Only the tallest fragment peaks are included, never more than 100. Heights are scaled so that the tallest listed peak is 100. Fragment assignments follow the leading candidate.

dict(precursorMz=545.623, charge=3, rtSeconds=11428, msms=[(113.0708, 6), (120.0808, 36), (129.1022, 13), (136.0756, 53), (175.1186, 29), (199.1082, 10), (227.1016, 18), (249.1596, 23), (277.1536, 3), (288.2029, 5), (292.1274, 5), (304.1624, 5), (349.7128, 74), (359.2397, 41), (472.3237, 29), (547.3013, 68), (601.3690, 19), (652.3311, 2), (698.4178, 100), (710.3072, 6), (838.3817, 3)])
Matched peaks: [(120.0808, "imm. F"), (136.0756, "imm. Y"), (175.1186, "y1"), (199.1082, "PE-CO internal"), (227.1016, "PE internal"), (292.1274, "b2"), (304.1624, "GFV internal"), (349.7128, "y6++"), (359.2397, "y3"), (472.3237, "y4"), (601.3690, "y5"), (698.4178, "y6"), (710.3072, "b6")]
Hits:
1. YQGFVDAGVPELLAR (0.99)
PTMs: none | Matched intensity: 78% | Cleavages seen: 7 of 14 | From protein: NAD-specific glutamate dehydrogenase (gdhB, Q88L55) | Organism: Pseudomonas putida

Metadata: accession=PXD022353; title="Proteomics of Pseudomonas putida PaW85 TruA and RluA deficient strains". The biological source of the sample is Pseudomonas putida KT2440. Sample details: strain: PaW85 (KT2440 isogenic); material: whole cells; genotype: rluA deletion; medium: M9 glucose + casamino acids; time: mid-log phase. Digestion: trypsin. Recorded on LTQ Orbitrap XL.